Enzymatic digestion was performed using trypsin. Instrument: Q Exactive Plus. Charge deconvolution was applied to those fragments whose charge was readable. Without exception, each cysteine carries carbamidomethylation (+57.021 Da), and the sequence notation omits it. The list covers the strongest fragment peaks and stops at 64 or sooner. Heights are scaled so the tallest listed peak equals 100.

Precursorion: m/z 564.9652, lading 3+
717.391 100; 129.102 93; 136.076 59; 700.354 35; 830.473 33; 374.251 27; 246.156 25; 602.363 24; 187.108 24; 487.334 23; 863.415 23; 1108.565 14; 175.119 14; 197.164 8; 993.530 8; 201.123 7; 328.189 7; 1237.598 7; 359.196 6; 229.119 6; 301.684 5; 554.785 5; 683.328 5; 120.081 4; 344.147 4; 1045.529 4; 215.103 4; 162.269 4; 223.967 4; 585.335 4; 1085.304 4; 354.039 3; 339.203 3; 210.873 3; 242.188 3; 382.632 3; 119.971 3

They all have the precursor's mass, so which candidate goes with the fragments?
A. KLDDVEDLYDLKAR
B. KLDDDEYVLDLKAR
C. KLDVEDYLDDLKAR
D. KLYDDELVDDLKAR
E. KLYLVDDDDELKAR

Chosen: C (KLDVEDYLDDLKAR).

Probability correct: 99%
What each peak is: 175.119 y1, 246.156 y2, 374.251 y3, 487.334 y4, 602.363 y5, 301.684 y5++, 717.391 y6, 359.196 y6++, 830.473 y7, 993.530 y8, 1108.565 y9, 554.785 y9++, 1237.598 y10, 242.188 b2, 700.354 b6, 863.415 b7, 339.203 b3-H2O, 683.328 b6-NH3, 187.108 DV-CO internal, 201.123 LD-CO internal, 215.103 DV internal, 229.119 LD internal, 328.189 LDV internal, 344.147 DVE internal, 136.076 imm(Y)